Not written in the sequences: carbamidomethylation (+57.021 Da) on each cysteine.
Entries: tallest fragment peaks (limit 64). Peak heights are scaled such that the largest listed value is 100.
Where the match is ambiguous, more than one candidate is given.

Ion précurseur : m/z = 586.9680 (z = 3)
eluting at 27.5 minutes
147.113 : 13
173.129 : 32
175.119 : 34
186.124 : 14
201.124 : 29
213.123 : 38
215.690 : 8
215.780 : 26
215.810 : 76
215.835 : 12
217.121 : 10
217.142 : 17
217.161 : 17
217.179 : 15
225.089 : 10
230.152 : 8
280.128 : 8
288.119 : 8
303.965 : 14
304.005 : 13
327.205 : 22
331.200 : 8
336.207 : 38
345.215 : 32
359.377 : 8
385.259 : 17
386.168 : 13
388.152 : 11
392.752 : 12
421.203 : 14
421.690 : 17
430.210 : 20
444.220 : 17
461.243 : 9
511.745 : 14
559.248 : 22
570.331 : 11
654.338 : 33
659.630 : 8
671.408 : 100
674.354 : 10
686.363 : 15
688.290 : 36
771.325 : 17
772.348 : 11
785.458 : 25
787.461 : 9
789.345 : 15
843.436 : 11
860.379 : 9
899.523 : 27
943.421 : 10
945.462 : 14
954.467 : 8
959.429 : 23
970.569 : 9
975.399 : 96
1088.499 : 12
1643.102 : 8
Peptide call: RSAEDETADLPTKPTK (confident, 99%)
Modified residues: none; Formula: C73H123N21O29; Intensity explained: 44%; Bond coverage: 9 of 15; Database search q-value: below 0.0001; From protein: PEST proteolytic signal-containing nuclear protein (PCNP, Q32PF3); Location: 52-67; Species: Bos taurus; Measured neutral mass: 1757.882 Da; Order not shown by the fragments: R1-E4, P11-K13, P14-T15
Identified fragments: 147.113 (y1), 230.152 (y2-H2O), 280.128 (b5++), 288.119 (int. SAE), 327.205 (y3-H2O), 336.207 (y6++), 345.215 (y3), 386.168 (b7-H2O++), 392.752 (y7++), 421.690 (b8-H2O++), 444.220 (b4), 559.248 (b5), 671.408 (y6), 688.290 (b6), 771.325 (b7-H2O), 789.345 (b7), 860.379 (b8), 899.523 (y8), 970.569 (y9), 975.399 (b9), 1088.499 (b10)

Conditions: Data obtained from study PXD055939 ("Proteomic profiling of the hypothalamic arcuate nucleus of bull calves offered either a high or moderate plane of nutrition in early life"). Sample species: Bos taurus. Digestion protease: trypsin. These are HCD spectra acquired on Q Exactive HF.